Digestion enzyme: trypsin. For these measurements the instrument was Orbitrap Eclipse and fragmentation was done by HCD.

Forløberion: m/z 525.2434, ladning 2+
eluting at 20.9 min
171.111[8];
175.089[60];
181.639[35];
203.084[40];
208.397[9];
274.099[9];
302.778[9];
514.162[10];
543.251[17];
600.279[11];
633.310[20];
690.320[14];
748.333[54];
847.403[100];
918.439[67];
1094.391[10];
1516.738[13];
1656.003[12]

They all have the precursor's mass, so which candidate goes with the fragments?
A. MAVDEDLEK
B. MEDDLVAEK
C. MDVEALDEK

(A)
How many b and y ions match? 5 for A, 1 for B and 1 for C.

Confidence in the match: 0.99
Assignments: 171.11 is AV internal, 175.09 is a2+, 203.08 is b2+, 633.31 is y5+, 748.33 is y6+, 847.40 is y7+, 918.44 is y8+